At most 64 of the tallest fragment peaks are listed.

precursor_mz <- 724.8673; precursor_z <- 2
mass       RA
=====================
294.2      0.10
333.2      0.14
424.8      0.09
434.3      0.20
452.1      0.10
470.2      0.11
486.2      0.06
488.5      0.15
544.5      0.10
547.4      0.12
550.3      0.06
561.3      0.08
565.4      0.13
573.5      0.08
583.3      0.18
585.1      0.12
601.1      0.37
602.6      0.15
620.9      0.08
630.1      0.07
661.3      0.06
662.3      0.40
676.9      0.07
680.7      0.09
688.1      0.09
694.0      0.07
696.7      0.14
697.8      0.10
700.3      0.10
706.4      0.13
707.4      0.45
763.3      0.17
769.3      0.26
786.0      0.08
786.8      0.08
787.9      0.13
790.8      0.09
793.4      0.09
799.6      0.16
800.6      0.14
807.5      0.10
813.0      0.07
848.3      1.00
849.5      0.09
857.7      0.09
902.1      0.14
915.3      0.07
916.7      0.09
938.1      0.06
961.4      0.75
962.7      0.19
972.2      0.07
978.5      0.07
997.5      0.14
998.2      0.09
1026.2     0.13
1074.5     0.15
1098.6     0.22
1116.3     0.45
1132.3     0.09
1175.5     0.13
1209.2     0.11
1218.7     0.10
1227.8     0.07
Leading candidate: DGTTLLWDLTEGK (99%)
Formula: C64H101N15O23
Share of listed intensity explained: 49%
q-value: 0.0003
From protein: Small ribosomal subunit protein RACK1y (RACK1B, Q6L4F8)
Observed mass: 1447.720 Da
Residues whose order the peaks leave open: D1-T3, E11-K13
Ion assignments: y3 333.2; y7(2+) 424.8; y4 434.3; b5-H2O 470.2; y5 547.4; b6-H2O 583.3; b6 601.1; y6 662.3; b7-H2O 769.3; y7 848.3; y7 isotope 849.5; y8 961.4; b9-H2O 997.5; y9 1074.5; b10-H2O 1098.6; b10 1116.3; y10 1175.5

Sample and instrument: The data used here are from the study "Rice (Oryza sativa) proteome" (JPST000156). Species: Oryza sativa. The sample: material: undifferentiated cultured cells; extract: tryptic digest. Proteins were proteolysed with trypsin. Data acquired on LTQ Orbitrap. Low-resolution MS/MS; allow 0.5 m/z on fragment masses.